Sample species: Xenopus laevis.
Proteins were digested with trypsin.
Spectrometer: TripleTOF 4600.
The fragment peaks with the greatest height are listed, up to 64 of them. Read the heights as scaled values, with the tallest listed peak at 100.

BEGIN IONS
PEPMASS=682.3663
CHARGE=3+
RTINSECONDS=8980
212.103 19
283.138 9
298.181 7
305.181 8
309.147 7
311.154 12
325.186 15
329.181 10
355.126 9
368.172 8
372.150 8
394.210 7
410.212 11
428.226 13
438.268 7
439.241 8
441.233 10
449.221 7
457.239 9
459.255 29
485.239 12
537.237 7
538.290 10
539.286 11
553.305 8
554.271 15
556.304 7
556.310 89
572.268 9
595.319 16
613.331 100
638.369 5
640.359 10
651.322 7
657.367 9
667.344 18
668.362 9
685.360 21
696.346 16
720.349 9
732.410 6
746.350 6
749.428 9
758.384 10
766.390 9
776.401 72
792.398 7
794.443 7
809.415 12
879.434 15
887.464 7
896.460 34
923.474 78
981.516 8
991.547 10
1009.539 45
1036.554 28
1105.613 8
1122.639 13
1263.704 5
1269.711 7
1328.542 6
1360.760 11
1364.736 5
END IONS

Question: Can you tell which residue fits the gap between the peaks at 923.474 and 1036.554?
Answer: The distance between the peaks is 113.080, which fits the residue mass of leucine or isoleucine (L/I), 113.084.

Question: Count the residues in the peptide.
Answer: Number of residues: 20.

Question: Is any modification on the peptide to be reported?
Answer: No, nothing to report.

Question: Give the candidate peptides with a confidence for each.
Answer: SLQGADLPNLLFYGPPGTGK, 0.99

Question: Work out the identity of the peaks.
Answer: [(212.103, "int(PN)"), (305.181, "y3"), (325.186, "int(LPN)"), (329.181, "b3"), (372.150, "int(QGAD)"), (457.239, "b5"), (459.255, "y5"), (538.290, "y6-H2O"), (539.286, "y6-NH3"), (556.310, "y6"), (572.268, "b6"), (595.319, "y7-H2O"), (613.331, "y7"), (667.344, "b7-H2O"), (685.360, "b7"), (758.384, "y8-H2O"), (776.401, "y8"), (879.434, "b9-NH3"), (896.460, "b9"), (923.474, "y9"), (1009.539, "b10"), (1036.554, "y10")]

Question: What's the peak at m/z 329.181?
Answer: The ion b3 accounts for m/z 329.181: the first 3 residues (SLQ), charge 1+.

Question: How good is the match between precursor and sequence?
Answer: By calculation the m/z is 682.3616, which means an error of +6.9 ppm.

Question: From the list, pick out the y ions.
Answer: y3, y5, y6, y7, y8, y9 and y10.

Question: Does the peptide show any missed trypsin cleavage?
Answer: Zero missed sites.